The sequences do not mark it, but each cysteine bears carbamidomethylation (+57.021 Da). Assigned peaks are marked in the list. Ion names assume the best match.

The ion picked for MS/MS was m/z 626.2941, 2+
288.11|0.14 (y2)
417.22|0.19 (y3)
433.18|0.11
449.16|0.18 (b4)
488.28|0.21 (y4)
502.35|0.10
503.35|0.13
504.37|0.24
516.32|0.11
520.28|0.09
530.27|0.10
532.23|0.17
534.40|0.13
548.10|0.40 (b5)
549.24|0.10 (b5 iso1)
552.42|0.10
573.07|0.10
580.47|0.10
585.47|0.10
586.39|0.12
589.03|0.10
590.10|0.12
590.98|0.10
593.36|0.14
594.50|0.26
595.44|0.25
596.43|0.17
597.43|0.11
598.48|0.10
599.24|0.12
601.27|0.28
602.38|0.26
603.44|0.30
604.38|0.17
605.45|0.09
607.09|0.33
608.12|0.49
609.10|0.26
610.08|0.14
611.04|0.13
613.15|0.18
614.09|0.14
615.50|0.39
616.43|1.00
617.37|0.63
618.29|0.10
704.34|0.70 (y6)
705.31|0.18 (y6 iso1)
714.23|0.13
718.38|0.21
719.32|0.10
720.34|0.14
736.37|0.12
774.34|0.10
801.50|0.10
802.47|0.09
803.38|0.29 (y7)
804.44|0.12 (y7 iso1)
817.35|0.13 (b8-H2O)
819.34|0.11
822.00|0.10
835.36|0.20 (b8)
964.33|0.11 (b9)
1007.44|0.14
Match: DLGM[Dioxidation]VSEAELR
Match confidence: likely
Observed mass: 1250.574 Da

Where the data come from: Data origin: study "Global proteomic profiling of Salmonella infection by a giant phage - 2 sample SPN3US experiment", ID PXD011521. Cells pelleted and boiled in SDS buffer; SDS-PAGE with six gel slices per lane; TCEP reduction, iodoacetamide alkylation, trypsin digestion; label-free HPLC-ESI-MS/MS on an LTQ Orbitrap Velos Pro. The proteins were cleaved with trypsin. The data come from LTQ Orbitrap Velos. Fragment masses are of low resolution, good to about 0.5 m/z.